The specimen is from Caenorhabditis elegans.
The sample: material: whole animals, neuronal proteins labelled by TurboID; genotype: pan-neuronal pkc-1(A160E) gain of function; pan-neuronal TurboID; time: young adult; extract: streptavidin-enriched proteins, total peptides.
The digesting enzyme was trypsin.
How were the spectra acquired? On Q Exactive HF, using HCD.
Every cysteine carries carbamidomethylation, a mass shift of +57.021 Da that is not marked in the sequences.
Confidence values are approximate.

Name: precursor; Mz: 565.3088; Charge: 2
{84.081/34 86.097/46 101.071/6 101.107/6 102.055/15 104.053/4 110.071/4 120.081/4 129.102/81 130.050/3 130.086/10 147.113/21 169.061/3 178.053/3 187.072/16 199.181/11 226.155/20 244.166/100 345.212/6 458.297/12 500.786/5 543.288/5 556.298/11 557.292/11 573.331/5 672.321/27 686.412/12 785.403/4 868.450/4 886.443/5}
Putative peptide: [+42.0106]-SGEKIDITPK, probability 0.99
Modified residues: acetylation on the N-terminus
Molecular formula: C49H84N12O18
Monoisotopic mass: 1128.6027 Da
Precursor mass error: +0.3 ppm
Share of listed intensity explained: 93%
Protein: peptidylprolyl isomerase (fkb-6, O45418)
Residues: 2-11
Observed mass: 1128.603 Da
Matched peaks: {"imm. K-17": 84.081, "imm. L/I": 86.097, "imm. K": 101.107, "a1": 102.055, "y1-18": 129.102, "b1": 130.050, "y1-17": 130.086, "y1": 147.113, "b2-18": 169.061, "b2": 187.072, "y2-18": 226.155, "y2": 244.166, "y3": 345.212, "y4": 458.297, "y9^2": 500.786, "precursor-18^2": 556.298, "b5": 557.292, "y5": 573.331, "b6": 672.321, "y6": 686.412, "b7": 785.403, "b8-18": 868.450, "b8": 886.443}